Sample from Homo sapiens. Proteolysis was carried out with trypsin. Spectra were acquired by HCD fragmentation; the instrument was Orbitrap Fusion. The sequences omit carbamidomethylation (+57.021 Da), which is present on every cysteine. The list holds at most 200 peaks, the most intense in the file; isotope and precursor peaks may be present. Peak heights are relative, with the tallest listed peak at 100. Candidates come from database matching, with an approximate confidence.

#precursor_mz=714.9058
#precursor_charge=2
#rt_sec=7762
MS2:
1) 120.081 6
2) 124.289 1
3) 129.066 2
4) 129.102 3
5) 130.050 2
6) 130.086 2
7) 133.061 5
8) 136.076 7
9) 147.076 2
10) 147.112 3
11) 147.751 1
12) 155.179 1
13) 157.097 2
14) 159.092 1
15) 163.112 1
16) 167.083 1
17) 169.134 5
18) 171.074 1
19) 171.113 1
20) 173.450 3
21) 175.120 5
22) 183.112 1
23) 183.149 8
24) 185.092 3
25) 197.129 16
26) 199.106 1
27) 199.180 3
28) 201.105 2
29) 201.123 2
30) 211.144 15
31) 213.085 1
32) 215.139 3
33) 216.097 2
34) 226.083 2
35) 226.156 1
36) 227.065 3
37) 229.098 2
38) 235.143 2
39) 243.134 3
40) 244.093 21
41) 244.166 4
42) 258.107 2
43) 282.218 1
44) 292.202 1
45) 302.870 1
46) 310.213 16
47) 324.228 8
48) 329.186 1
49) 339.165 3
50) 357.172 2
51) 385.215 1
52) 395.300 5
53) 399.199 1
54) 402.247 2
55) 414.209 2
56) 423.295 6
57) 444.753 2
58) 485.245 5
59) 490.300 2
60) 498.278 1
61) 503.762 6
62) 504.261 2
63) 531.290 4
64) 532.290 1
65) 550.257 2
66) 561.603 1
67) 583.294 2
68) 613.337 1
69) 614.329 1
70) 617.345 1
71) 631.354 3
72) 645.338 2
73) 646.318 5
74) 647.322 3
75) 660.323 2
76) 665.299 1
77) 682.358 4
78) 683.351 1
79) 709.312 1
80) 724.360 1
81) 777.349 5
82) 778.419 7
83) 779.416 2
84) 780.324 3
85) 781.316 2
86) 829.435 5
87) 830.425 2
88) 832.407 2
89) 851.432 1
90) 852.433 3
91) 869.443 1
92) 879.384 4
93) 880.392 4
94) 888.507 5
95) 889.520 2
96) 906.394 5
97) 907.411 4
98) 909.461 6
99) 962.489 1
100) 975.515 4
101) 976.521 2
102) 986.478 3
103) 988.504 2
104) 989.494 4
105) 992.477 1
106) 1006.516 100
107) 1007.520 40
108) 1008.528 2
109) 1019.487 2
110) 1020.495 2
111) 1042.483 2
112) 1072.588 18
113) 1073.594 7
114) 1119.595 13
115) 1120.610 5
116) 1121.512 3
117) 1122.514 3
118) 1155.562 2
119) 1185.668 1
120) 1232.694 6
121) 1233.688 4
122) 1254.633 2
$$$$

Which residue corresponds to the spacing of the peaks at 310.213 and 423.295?
The gap comes to 113.082. The residue that fits is leucine or isoleucine (L/I), residue mass 113.084.

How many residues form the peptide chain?
A total of 12 residues.

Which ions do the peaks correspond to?
- 1006.516: y8
- 1007.520: y8 M+1
- 310.213: b3
- 197.129: b2
- 211.144: int PI
- 1119.595: y9
- 324.228: int PII
- 183.149: int PI-CO
- 778.419: y6
- 1232.694: y10
- 909.461: y7
- 120.081: immonium F
- 423.295: b4
- 503.762: y8 2+
- 169.134: a2
- 395.300: a4
- 175.120: y1
- 1233.688: y10 M+1
- 989.494: y8-NH3
- 631.354: y5
- 402.247: y3
- 779.416: y6 M+1
- 504.261: y8 2+ M+1
- 1008.528: y8 M+2
- 988.504: y8-H2O
- 385.215: y3-NH3
- 292.202: b3-H2O
- 614.329: y5-NH3
- 613.337: y5-H2O
- 282.218: a3

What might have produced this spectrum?
VPIIPMFTQNIR
Estimated probability: 99%

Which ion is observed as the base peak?
The signal at m/z 1006.516 corresponds to y8, namely the last 8 residues (PMFTQNIR), charge 1+.